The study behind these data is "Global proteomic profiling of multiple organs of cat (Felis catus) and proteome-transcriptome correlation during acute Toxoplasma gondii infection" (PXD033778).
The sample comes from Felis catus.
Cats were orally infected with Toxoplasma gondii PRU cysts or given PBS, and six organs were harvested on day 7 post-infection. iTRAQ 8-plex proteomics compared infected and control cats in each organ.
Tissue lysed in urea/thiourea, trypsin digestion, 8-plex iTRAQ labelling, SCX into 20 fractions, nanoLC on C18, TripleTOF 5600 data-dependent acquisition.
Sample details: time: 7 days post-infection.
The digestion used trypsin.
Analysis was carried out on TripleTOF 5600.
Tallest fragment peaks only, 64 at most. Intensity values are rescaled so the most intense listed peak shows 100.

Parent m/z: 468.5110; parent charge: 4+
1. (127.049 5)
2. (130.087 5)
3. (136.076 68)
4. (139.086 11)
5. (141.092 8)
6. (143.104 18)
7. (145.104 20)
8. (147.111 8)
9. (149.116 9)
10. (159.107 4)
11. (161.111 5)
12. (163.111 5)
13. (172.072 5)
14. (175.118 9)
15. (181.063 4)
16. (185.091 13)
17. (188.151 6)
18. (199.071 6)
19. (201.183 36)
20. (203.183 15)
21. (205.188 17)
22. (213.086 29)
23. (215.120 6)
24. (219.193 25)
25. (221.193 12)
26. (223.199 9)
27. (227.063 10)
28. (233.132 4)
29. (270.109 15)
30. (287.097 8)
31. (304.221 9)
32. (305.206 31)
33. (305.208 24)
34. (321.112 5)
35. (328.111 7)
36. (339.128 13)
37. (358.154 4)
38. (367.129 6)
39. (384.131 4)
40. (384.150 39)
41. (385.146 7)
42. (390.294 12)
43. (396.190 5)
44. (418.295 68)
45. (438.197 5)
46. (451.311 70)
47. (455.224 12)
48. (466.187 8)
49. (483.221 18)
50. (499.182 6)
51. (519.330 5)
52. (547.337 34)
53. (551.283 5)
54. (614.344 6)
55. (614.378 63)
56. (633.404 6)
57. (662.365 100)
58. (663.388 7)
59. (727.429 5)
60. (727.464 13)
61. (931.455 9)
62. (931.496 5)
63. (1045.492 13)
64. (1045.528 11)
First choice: (itraq8)-LEDPDGNVLYK(itraq8)
ID confidence: secure
Modified residues: an iTRAQ 8-plex tag on the N-terminus and an iTRAQ 8-plex tag on K11
Monoisotopic mass: 1870.0298 Da
Mass error: -7.9 ppm
Explained intensity: 55%
Backbone bonds with an ion: 7 of 10
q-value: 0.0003
Organism: Felis catus
Fragment annotation: 136.076 imm(Y), 172.072 int. GN, 185.091 int. DP-CO, 213.086 int. DP, 270.109 int. PDG, 287.097 int. DGN, 328.111 int. DPD, 384.150 int. PDGN, 390.294 a1, 418.295 b1, 451.311 y1, 483.221 int. PDGNV, 547.337 b2, 614.378 y2, 662.365 b3, 727.464 y3, 931.455 b6